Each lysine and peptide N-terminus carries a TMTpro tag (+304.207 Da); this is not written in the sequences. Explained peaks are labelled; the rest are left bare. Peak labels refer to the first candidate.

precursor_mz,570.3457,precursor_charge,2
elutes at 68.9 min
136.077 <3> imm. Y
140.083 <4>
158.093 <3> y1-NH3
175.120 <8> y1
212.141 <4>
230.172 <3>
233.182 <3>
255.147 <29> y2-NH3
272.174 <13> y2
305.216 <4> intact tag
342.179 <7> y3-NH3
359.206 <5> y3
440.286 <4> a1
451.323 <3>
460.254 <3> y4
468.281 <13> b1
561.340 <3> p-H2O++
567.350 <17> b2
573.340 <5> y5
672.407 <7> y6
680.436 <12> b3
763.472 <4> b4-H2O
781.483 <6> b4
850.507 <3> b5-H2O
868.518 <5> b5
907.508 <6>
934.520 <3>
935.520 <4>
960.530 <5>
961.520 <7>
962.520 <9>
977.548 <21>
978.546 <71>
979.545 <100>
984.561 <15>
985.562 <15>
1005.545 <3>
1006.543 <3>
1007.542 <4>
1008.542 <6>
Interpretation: YVLTSPR, 99%
Precursor mass error: +8.5 ppm; Intensity explained: 35%; Cleavages seen: 6 of 6; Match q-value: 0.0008; Neutral mass: 1138.677 Da; Order not fixed by the main ion series: none

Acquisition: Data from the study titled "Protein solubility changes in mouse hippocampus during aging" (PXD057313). The analysed material came from Mus musculus. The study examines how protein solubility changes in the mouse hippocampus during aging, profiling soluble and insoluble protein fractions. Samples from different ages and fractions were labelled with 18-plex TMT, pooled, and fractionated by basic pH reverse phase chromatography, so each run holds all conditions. enzyme=trypsin. These are HCD spectra acquired on Orbitrap Exploris 480.